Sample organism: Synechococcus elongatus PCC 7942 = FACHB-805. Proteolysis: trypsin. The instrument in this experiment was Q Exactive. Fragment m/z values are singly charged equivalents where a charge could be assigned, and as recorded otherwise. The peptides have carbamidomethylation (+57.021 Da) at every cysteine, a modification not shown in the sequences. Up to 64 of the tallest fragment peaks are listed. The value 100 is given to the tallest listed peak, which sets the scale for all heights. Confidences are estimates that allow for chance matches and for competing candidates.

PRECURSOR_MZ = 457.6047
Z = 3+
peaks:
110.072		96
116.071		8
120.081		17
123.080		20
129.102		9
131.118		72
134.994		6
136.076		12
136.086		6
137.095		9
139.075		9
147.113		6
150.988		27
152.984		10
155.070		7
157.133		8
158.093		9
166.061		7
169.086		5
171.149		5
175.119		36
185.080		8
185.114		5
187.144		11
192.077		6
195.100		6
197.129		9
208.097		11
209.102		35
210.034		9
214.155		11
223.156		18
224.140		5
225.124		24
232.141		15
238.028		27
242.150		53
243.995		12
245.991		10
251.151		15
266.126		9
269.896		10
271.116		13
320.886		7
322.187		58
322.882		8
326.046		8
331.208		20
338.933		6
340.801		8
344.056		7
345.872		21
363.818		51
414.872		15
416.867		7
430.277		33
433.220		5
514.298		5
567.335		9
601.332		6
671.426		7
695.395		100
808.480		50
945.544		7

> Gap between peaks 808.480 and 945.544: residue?
For a gap of 137.064, the match is histidine (H), with residue mass 137.059.

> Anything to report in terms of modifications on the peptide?
No reportable modification.

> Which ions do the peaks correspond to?
y7	695.395
imm. H	110.072
int. LAH	322.187
b2	242.150
y8	808.480
y1	175.119
int. AH	209.102
y4	430.277
b2-NH3	225.124
y3	331.208
int. HL-CO	223.156
int. HL	251.151
y2	232.141
a2	214.155
int. GAH	266.126
y1-NH3	158.093
y5	567.335
y9	945.544
b2-H2O	224.140

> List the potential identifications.
LQLAHLGAHVVGR
Estimated confidence: confident

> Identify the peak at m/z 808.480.
m/z 808.480 is labelled y8, which refers to the last 8 residues (LGAHVVGR), charge 1+.